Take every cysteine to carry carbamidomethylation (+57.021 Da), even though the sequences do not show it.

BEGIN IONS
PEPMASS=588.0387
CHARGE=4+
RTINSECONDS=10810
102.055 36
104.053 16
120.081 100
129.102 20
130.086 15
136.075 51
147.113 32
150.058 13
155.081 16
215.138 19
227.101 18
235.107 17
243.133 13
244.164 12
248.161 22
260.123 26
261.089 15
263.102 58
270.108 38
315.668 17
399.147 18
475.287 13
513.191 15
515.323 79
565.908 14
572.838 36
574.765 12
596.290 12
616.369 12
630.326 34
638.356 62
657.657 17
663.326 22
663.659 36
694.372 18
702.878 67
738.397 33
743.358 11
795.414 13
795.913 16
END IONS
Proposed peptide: FDVPGDENAEMDARTILLNTK [high, 99%]
PTMs: none
Formula: C100H161N27O36S
Error: -2.6 ppm
Matched intensity: 76%
Cleavages seen: 11 of 20
Source protein: Ras GTPase-activating-like protein IQGAP1 (IQGAP1, P46940)
Residues: 1369-1389
Measured neutral mass: 2348.126 Da
Order taken from the database: F1-D2, P4-E7, A13-L17, L18-N19
Ions assigned: 102.06 (Imm-E) | 104.05 (Imm-M) | 120.08 (Imm-F) | 129.10 (y1-H2O) | 130.09 (y1-NH3) | 147.11 (y1) | 155.08 (PG internal) | 215.14 (TI internal) | 235.11 (a2) | 248.16 (y2) | 261.09 (EM internal) | 263.10 (b2) | 270.11 (PGD internal) | 399.15 (PGDE internal) | 475.29 (y4) | 513.19 (PGDEN internal) | 515.32 (y9^2) | 572.84 (y10^2) | 638.36 (y11^2) | 663.33 (y18^3) | 663.66 (y18^3 13C) | 694.37 (y12-NH3^2) | 702.88 (y12^2) | 738.40 (y13^2) | 795.41 (y14^2) | 795.91 (y14^2 13C)

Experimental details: Sample organism: Homo sapiens. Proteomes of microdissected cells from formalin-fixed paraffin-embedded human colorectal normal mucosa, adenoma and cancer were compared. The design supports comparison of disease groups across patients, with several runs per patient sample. Sample details: material: colorectal tissue, microdissected cells (FFPE); clinical group: normal mucosa. Proteins were subjected to digestion with trypsin. MS2 fragmentation method: HCD.